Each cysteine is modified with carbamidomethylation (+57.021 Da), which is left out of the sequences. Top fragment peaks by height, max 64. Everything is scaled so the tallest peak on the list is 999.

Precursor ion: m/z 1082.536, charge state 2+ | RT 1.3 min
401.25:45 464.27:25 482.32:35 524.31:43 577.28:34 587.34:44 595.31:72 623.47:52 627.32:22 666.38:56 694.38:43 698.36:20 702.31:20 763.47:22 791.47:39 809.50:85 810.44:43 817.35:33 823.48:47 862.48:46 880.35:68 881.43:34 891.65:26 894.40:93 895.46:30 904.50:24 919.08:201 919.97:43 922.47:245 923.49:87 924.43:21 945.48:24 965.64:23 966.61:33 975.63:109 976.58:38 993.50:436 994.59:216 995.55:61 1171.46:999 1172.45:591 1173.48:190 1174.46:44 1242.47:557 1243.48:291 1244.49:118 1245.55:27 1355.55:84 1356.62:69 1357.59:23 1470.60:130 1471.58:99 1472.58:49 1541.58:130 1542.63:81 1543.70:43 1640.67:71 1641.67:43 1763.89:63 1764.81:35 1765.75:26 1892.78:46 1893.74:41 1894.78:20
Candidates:
1) VDLPVVADIAPEQDDSVEPR - 99%
Bond coverage: 14 of 19; Neutral mass: 2163.057 Da; Order taken from the database: V1-D2, P4-V5, P11-E12, S16-V17, P19-R20
Explained peaks:
  401.25 y3
  482.32 y4-H2O
  524.31 b5
  587.34 y5
  595.31 a6
  666.38 a7
  694.38 b7
  702.31 y6
  791.47 b8-H2O
  809.50 b8
  810.44 b8 iso1
  817.35 y7
  894.40 a9
  904.50 b9-H2O
  919.08 y17^2
  922.47 b9
  923.49 b9 iso1
  945.48 y8
  975.63 y18^2
  993.50 b10
  994.59 b10 iso1
  1171.46 y10
  1172.45 y10 iso1
  1242.47 y11
  1243.48 y11 iso1
  1355.55 y12
  1356.62 y12 iso1
  1470.60 y13
  1471.58 y13 iso1
  1541.58 y14
  1542.63 y14 iso1
  1640.67 y15
  1641.67 y15 iso1
  1763.89 b17
  1764.81 b17 iso1
  1892.78 b18
  1893.74 b18 iso1

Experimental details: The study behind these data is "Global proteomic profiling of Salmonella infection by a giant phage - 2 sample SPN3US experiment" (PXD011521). The proteins were cleaved with trypsin. Data were collected on LTQ Orbitrap Velos. Low-resolution MS/MS; allow 0.5 m/z on fragment masses.